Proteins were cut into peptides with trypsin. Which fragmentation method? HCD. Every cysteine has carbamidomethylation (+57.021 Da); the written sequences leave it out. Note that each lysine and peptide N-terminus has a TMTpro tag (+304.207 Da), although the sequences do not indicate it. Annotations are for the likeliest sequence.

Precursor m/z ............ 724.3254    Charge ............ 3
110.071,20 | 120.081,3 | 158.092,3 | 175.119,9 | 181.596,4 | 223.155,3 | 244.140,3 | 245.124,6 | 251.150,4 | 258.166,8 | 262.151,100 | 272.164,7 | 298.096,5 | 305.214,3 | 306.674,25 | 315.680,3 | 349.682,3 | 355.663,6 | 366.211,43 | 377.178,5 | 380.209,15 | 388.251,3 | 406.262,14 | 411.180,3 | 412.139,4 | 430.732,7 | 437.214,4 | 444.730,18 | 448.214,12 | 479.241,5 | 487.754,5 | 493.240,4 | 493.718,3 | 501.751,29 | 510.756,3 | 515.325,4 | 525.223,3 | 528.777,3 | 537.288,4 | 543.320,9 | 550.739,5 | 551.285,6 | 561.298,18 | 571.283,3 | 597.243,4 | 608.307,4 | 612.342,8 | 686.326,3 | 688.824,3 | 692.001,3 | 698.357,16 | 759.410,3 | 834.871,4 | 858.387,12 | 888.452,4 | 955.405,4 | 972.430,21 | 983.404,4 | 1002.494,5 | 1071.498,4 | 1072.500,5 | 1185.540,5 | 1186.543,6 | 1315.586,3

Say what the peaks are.
110.071 [H immonium] | 120.081 [F immonium] | 158.092 [y1-NH3] | 175.119 [y1] | 223.155 [int HL-CO] | 244.140 [y2-H2O] | 245.124 [y2-NH3] | 251.150 [int HL] | 262.151 [y2] | 272.164 [b2^2] | 298.096 [int CH] | 305.214 [intact tag] | 306.674 [b3-H3PO4^2] | 349.682 [y6^2] | 355.663 [b3^2] | 377.178 [y3] | 380.209 [b4-H3PO4^2] | 406.262 [b1] | 411.180 [int CHL] | 412.139 [int NCH] | 437.214 [int HLAD] | 444.730 [b5-H3PO4^2] | 448.214 [y4] | 493.718 [b5^2] | 501.751 [b6-H3PO4^2] | 515.325 [a2] | 525.223 [int NCHL] | 543.320 [b2] | 550.739 [b6^2] | 551.285 [b7-H3PO4^2] | 561.298 [y5] | 608.307 [b8-H3PO4^2] | 612.342 [b3-H3PO4] | 698.357 [y6] | 759.410 [b4-H3PO4] | 858.387 [y7] | 888.452 [b5-H3PO4] | 955.405 [b13^2] | 972.430 [y8] | 1002.494 [b6-H3PO4] | 1071.498 [y9] | 1072.500 [y9 iso1] | 1185.540 [y10] | 1186.543 [y10 iso1]

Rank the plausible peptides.
THS[+79.9663]FENVNCHLADSR (99%)

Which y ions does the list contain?
y1, y2, y3, y4, y5, y6, y7, y8, y9 and y10.

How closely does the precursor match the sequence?
Error in ppm: -2.0 (calculated m/z 724.3269).

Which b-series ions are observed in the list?
b1, b2, b3, b5, b6 and b13.